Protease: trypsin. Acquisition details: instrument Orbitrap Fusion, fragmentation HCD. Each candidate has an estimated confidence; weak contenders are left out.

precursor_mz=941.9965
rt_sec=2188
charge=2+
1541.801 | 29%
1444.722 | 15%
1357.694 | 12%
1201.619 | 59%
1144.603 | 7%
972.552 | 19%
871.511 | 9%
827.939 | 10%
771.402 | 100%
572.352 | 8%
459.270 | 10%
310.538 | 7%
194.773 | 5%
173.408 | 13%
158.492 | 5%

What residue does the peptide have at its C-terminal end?
Arginine, written R.

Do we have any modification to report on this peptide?
Negative.

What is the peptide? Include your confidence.
IDIPSGVGGDTGEILGGAVR (confidence 99%)

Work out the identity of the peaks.
459.270 is y5 | 572.352 is y6 | 771.402 is y17 2+ | 827.939 is y18 2+ | 871.511 is y9 | 972.552 is y10 | 1144.603 is y12 | 1201.619 is y13 | 1357.694 is y15 | 1444.722 is y16 | 1541.801 is y17

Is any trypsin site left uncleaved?
No site was missed.

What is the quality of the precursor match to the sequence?
Against the calculated m/z of 941.9971, the error is -0.6 ppm.

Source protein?
ADP-dependent (S)-NAD(P)H-hydrate dehydratase (nnr, A0A0D8FWW0), residues 124 to 143.